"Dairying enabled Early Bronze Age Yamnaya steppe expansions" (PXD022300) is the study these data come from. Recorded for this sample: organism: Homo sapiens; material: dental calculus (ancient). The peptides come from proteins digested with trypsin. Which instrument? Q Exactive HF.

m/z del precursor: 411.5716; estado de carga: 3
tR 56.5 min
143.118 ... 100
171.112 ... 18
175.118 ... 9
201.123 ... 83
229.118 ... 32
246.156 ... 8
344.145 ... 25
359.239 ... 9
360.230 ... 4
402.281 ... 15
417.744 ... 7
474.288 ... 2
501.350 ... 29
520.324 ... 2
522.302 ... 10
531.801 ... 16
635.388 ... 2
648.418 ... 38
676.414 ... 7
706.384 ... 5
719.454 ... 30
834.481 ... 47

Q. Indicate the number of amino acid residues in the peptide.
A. Number of residues: 11.

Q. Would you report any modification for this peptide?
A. No, none.

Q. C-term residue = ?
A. It is lysine (K).

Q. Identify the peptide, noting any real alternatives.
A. GLDLDAFVVRK
How sure: 0.99

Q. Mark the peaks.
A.
143.118: a2
171.112: b2
201.123: internal LD-CO
229.118: internal LD
344.145: internal DLD
360.230: y6++
402.281: y3
417.744: y7++
474.288: y8++
501.350: y4
531.801: y9++
648.418: y5
719.454: y6
834.481: y7

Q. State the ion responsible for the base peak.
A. Ion: a2. m/z: 143.118. Corresponds to the first 2 residues (GL), charge 1+, minus CO.

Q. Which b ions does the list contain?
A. b2.